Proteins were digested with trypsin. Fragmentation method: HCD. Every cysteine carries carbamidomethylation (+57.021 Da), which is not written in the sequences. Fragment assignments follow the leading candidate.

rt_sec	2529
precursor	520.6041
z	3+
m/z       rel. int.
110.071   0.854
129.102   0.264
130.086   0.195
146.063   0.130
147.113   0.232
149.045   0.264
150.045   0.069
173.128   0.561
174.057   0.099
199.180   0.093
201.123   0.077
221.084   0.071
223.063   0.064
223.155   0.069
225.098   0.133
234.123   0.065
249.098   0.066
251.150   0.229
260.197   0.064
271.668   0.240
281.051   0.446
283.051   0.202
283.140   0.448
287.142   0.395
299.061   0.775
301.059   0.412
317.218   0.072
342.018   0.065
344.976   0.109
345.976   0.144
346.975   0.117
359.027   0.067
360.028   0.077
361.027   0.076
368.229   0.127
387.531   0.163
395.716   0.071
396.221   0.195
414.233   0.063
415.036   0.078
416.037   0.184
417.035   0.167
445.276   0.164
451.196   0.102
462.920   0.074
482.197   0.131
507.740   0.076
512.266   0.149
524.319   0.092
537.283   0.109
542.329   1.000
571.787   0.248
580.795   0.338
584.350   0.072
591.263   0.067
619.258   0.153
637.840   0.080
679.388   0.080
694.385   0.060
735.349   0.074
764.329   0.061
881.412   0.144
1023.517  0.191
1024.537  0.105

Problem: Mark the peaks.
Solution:
147.113 y1+
260.197 y2+
445.276 y4+
542.329 y5+
271.668 y5++
679.388 y6+
1023.517 y9+
512.266 y9++
580.795 y10++
387.531 y10+++
462.920 y12+++
174.057 b1+
287.142 b2+
537.283 b4+
881.412 b7+
129.102 y1-H2O+
130.086 y1-NH3+
395.716 y7-NH3++
571.787 y10-H2O++
735.349 b6-H2O+
146.063 a1+
223.155 LH-CO internal
225.098 HS internal
251.150 LH internal
283.140 PGQ internal
396.221 PGQL internal
482.197 HSEQ internal
110.071 immonium H

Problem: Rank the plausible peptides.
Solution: (ac)-MLLHSEQHPGQLK
Estimated probability: 99%
Close rivals: none close